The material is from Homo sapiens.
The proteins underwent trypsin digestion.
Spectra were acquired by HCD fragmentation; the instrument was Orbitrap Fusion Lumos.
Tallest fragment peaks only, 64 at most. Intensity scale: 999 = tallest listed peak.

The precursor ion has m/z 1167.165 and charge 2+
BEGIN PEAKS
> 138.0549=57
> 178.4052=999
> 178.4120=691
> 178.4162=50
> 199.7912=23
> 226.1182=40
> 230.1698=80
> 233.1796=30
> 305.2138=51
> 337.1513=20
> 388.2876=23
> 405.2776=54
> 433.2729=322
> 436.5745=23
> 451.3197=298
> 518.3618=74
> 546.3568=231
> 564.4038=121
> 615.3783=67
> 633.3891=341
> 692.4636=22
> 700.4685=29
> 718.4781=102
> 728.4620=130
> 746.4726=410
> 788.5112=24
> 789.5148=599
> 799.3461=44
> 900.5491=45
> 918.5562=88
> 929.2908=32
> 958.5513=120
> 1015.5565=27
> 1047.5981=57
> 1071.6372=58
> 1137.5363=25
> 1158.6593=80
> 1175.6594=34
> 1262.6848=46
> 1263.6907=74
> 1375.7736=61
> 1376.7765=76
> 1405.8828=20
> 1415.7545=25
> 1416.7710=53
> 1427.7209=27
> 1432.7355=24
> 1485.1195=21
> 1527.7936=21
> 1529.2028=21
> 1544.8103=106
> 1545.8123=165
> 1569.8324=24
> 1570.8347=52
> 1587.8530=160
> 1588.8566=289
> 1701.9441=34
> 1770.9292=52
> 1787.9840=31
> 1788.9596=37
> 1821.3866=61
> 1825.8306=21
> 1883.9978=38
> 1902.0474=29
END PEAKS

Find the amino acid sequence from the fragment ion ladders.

Precursor m/z 1167.165 at 2+ works out to 2332.315 Da neutral mass.

Stepping through the y ions from the C-terminus, beginning from water plus a proton (19.018):
y1 451.3197: +432.3019 = K(+304.21)
y2 564.4038: +113.0841 = L/I
y3 692.4636: +128.0598 = Q
y4 789.5148: +97.0512 = P
y5 918.5562: +129.0414 = E
y6 1047.5981: +129.0419 = E
y7 1175.6594: +128.0613 = Q
y8 1262.6848: +87.0254 = S
y9 1375.7736: +113.0888 = L/I
y11 1587.8530: +212.0794 = a mass that would fit D + P
y13 1787.9840: +200.1310 = a mass that would fit L/I + S, or T + V
From the final y ion to the full peptide (MH+): 545.34 = a mass that would fit L/I + Q, after taking off the terminal +304.21

Here is the b series, read from the N-terminus and starting from a proton (1.007):
b1 433.2729: +432.2656 = Q with the terminal +304.21
b2 546.3568: +113.0839 = L/I
b3 633.3891: +87.0323 = S
b4 746.4726: +113.0835 = L/I
b6 958.5513: +212.0787 = a mass that would fit D + P
b7 1071.6372: +113.0859 = L/I
b8 1158.6593: +87.0221 = S
b(n) 1544.8103: +386.1510 = a gap that this step does not resolve

That gives [TMTpro]-QLSL[gap 212.0787]LSQEEPQLK[TMTpro]; these steps do not settle the rest. Leu and Ile weigh the same, so both are written L.

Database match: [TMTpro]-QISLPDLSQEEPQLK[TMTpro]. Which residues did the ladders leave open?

212.0787 = PD (calculated 212.080)
Whole peptide: calculated 2332.314 Da, measured 2332.315.

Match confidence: 99%
What each peak is: 226.1182 -> internal-PQ; 305.2138 -> whole tag; 405.2776 -> a1; 433.2729 -> b1; 451.3197 -> y1; 518.3618 -> a2; 546.3568 -> b2; 564.4038 -> y2; 615.3783 -> b3-H2O; 633.3891 -> b3; 692.4636 -> y3; 718.4781 -> a4; 728.4620 -> b4-H2O; 746.4726 -> b4; 789.5148 -> y4; 900.5491 -> y5-H2O; 918.5562 -> y5; 958.5513 -> b6; 1047.5981 -> y6; 1071.6372 -> b7; 1158.6593 -> b8; 1175.6594 -> y7; 1262.6848 -> y8; 1375.7736 -> y9; 1376.7765 -> y9 iso1; 1527.7936 -> b11-NH3; 1544.8103 -> b11; 1545.8123 -> b11 iso1; 1569.8324 -> y11-H2O; 1570.8347 -> y11-NH3; 1587.8530 -> y11; 1588.8566 -> y11 iso1; 1770.9292 -> y13-NH3; 1787.9840 -> y13